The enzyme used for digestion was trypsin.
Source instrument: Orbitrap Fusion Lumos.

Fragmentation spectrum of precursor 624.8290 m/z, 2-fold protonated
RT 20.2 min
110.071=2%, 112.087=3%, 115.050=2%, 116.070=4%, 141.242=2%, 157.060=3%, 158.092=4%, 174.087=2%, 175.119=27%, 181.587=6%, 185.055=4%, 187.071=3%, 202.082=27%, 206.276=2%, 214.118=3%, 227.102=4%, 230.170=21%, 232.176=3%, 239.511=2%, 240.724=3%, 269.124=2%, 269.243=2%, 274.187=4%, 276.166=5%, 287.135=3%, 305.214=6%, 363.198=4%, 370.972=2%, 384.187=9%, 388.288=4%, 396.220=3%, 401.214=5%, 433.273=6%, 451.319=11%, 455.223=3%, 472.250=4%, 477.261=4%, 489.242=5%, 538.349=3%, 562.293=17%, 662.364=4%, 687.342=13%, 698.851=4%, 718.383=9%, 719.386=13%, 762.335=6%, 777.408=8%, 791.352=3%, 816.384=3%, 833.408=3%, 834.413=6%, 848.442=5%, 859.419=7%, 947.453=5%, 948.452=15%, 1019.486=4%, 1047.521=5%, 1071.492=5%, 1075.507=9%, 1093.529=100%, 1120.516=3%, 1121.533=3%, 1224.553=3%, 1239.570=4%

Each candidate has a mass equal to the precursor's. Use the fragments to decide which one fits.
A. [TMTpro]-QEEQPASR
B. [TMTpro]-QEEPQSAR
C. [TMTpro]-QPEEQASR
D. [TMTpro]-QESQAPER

Final answer: D, [TMTpro]-QESQAPER. b and y ions that find a matching peak: 4 for A, 4 for B, 3 for C and 8 for D.

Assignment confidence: 95%
Peaks accounted for: [(112.087, "immonium R-NH3"), (158.092, "y1-NH3"), (175.119, "y1"), (287.135, "y2-NH3"), (305.214, "whole tag"), (384.187, "y3-NH3"), (401.214, "y3"), (433.273, "b1"), (455.223, "y4-NH3"), (472.250, "y4"), (687.342, "y6"), (777.408, "b4"), (816.384, "y7"), (848.442, "b5")]